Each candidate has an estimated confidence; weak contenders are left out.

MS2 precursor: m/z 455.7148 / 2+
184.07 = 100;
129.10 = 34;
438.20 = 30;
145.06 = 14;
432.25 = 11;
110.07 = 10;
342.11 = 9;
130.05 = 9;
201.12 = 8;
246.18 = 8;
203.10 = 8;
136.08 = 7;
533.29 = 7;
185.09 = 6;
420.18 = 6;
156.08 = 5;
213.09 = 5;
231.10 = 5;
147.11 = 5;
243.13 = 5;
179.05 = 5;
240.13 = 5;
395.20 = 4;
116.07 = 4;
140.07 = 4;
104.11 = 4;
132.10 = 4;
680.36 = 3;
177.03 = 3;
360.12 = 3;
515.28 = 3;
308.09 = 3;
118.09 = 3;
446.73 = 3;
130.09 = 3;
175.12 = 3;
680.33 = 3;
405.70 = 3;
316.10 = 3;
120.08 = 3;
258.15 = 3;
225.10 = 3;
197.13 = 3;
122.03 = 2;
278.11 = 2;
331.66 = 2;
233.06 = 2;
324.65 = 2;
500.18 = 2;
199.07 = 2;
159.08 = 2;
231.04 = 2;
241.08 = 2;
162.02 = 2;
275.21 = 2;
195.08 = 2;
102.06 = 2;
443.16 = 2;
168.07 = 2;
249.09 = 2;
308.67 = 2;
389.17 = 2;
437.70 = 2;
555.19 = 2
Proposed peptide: ETM[+15.9949]TGEKV
Certainty: very high, 99%
Modified residues: oxidation on M3; Molecular formula: C36H63N9O16S; Precursor mass error: +4.1 ppm; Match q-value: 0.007; From protein: Fatty acid-binding protein, liver (Fabp1, P12710); Location: 72-79; Taxon: Mus musculus; Stretches of unproven order: E1-T2, G5-E6
Peak identities: [(118.09, "y(1)"), (246.18, "y(2)"), (432.25, "y(4)"), (533.29, "y(5)"), (680.33, "y(6)"), (231.10, "b(2)"), (515.28, "y(5)-H2O"), (258.15, "y(5)-H2O^2"), (331.66, "y(6)-H2O^2"), (213.09, "b(2)-H2O"), (360.12, "b(3)-H2O"), (102.06, "a(1)"), (203.10, "a(2)")]

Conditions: The sample derives from Mus musculus. Peptidome map of seven metabolically active mouse tissues (liver, muscle, ileum, brain, pancreas, epididymal and subcutaneous fat) from four diabetes-research mouse groups: leptin receptor-deficient db/db versus db/+ on C57BL/KS, and C57BL/6J on low-fat versus high-fat diet, with 12 animals per group. The data were used to train a machine learning model that ranks candidate bioactive peptides, some of which were then tested for function. Was there a digestion step? No, the peptides were measured without protease treatment. The fragmentation method was HCD.